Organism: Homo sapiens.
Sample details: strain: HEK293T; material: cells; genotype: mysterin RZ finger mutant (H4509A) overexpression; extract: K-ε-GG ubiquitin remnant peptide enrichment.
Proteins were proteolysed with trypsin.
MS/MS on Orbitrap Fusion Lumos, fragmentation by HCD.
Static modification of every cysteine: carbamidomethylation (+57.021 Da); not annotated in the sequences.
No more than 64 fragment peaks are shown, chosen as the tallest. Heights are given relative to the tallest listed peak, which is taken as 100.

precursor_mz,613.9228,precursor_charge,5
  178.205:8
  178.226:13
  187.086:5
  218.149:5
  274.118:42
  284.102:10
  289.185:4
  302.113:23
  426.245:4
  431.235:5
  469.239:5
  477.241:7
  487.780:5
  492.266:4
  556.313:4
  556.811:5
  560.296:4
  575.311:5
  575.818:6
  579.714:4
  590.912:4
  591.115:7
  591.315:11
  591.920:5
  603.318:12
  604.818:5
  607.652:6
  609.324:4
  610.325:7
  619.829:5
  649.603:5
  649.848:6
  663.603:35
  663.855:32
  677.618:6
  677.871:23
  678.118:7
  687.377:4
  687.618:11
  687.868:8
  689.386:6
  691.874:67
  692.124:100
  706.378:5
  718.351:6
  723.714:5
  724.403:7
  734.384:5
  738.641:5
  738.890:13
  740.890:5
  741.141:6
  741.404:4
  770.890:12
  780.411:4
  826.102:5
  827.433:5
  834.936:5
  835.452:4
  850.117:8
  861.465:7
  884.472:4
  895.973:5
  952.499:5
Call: DWIK[GG]DRVEQIKEYHHLHQAVHAAK (confidence 0.80); or DWIKDRVEQIK[GG]EYHHLHQAVHAAK (confidence 0.20)
Positional isomers that this scan does not fully resolve.
Source protein: E3 ubiquitin-protein ligase RNF213 (RNF213, Q63HN8); Position in protein: 1334-1357; Taxon: Homo sapiens
Identified fragments for the first candidate:
218.149: y2
274.118: a2
284.102: b2-H2O
289.185: y3
302.113: b2
426.245: y4
431.235: y8 2+
487.780: y9 2+
556.313: y10 2+
556.811: y10 2+ 13C
590.912: y23 5+
591.115: y23 5+ 13C
591.315: y23 5+ 13C2
610.325: prec-H2O 5+
706.378: y12 2+
724.403: y7
770.890: y13 2+
834.936: y14 2+
861.465: y8
884.472: y21 3+